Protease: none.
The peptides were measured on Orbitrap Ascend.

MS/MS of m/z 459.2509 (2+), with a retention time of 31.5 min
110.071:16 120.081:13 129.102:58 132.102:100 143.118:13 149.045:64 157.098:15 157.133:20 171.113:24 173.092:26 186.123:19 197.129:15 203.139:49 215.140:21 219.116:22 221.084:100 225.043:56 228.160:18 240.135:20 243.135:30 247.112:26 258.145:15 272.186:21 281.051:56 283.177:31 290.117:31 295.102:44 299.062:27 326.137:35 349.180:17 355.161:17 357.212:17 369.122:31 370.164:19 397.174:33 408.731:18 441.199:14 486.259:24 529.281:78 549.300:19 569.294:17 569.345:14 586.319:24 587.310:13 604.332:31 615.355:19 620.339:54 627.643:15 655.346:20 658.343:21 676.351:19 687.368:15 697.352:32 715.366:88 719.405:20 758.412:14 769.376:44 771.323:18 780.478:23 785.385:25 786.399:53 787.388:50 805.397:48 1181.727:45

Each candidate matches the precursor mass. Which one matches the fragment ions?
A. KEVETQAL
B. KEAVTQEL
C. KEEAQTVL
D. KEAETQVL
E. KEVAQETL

Choose A, KEVETQAL. The b and y ion matches total 8 for A, 3 for B, 3 for C, 3 for D and 4 for E.

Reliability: high
Ion assignments:
132.102  y1
203.139  y2
240.135  b2-H2O
258.145  b2
349.180  b6-H2O 2+
357.212  b3
486.259  b4
569.294  b5-H2O
587.310  b5
687.368  a6
697.352  b6-H2O
715.366  b6
769.376  b7-NH3
786.399  b7